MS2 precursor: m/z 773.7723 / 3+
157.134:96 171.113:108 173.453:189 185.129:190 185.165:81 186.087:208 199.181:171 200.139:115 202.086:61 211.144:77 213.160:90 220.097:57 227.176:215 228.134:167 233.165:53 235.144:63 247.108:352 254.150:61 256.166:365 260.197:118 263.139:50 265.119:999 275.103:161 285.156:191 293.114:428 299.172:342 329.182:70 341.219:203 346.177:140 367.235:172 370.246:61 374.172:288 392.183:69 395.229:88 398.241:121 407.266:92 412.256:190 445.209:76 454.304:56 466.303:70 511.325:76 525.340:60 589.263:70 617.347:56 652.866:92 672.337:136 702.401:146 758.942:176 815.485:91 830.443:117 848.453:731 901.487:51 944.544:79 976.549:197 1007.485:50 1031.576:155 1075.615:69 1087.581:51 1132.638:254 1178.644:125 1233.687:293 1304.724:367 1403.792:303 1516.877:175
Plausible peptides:
1) EYVANLIIVATGVKPNTEFLK, probability 0.99
Modifications: none; Molecular formula: C108H175N25O31; Calculated monoisotopic mass: 2318.2886 Da; Mass error: +2.8 ppm; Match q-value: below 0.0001; From protein: Pyridine nucleotide-disulfide oxidoreductase (ndh, D5RCL2); Location: 237-257; Precursor neutral mass: 2318.295 Da; Order taken from the database: E1-Y2, A4-L6, P15-E18, L20-K21
Interpreted peaks:
- int(VA), 171.113
- int(IV-CO), 185.165
- int(AN), 186.087
- int(LI-CO), 199.181
- int(NL-CO), 200.139
- int(IV), 213.160
- int(LI), 227.176
- int(NL), 228.134
- int(YV-CO), 235.144
- y2, 260.197
- int(YV), 263.139
- a2, 265.119
- b2-H2O, 275.103
- int(VAN), 285.156
- b2, 293.114
- int(ANL), 299.172
- int(VATG), 329.182
- int(NLI), 341.219
- b3-H2O, 374.172
- b3, 392.183
- int(VANL), 398.241
- y3, 407.266
- int(ANLI), 412.256
- b4-H2O, 445.209
- int(NLII), 454.304
- int(PNTEF), 589.263
- y11^2+, 617.347
- y12^2+, 652.866
- b6-H2O, 672.337
- y13^2+, 702.401
- y14^2+, 758.942
- y15^2+, 815.485
- y7-H2O, 830.443
- y7, 848.453
- y8, 976.549
- y9, 1075.615
- y10, 1132.638
- y11, 1233.687
- y12, 1304.724
- y13, 1403.792
- y14, 1516.877

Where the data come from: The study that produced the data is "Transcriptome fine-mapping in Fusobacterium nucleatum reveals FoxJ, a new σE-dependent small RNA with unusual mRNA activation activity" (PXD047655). Organism: Fusobacterium nucleatum subsp. nucleatum ATCC 23726. The sample: strain: ATCC 23726; material: cells; genome: NZ_CP028109.1. Proteins were cut into peptides with trypsin. The spectra come from Orbitrap Fusion, and fragmentation was by HCD.